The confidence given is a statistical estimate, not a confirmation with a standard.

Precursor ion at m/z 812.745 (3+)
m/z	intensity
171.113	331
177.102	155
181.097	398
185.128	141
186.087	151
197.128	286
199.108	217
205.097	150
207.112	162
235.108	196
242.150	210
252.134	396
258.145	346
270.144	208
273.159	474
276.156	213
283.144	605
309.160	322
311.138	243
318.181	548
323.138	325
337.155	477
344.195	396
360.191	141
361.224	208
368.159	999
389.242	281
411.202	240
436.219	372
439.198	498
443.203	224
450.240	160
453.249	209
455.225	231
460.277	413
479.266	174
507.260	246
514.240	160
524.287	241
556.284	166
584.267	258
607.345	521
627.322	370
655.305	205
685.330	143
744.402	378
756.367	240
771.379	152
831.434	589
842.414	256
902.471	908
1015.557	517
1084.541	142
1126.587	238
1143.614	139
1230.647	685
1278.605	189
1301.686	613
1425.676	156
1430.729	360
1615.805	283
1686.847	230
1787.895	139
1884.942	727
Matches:
- LGFYAPTAGQEASQIASHFALEK (almost certain)
Formula: C111H166N28O34
Theoretical neutral mass: 2435.2121 Da
Bonds covered: 18 of 22
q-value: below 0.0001
Protein match: Pyruvate dehydrogenase E1 component subunit alpha (pdhA, A0A0B6ALP0)
Residues: 75-97
Taxon: Priestia megaterium
Measured neutral mass: 2435.213 Da
Residues the ladder does not order: L1-G2, Y4-A5, G9-Q10, E22-K23
Marked peaks:
b2	171.113
GF-CO internal	177.102
PT-H2O internal	181.097
IA internal	185.128
GQ internal	186.087
PT internal	199.108
GF internal	205.097
YA-CO internal	207.112
YA internal	235.108
QI internal	242.150
APT-H2O internal	252.134
y2-H2O	258.145
APT internal	270.144
y2	276.156
FY-CO internal	283.144
FY internal	311.138
b3	318.181
GFY internal	368.159
y3	389.242
GFYA internal	439.198
ASHF internal	443.203
PTAGQ internal	455.225
y4	460.277
PTAGQE internal	584.267
y5	607.345
y6	744.402
y14-NH3 2+	771.379
y7	831.434
y8	902.471
y9	1015.557
y10-NH3	1126.587
y10	1143.614
y11	1230.647
y12	1301.686
y13	1430.729
y15	1615.805
y16	1686.847
y17	1787.895
y18	1884.942

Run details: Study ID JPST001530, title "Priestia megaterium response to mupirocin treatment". The sample was obtained from Priestia megaterium NBRC 15308 = ATCC 14581. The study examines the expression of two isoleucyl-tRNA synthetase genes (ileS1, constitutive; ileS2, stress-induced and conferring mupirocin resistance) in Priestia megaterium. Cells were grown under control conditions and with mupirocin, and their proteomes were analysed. Peptides were generated by digestion with trypsin. Instrument: Q Exactive.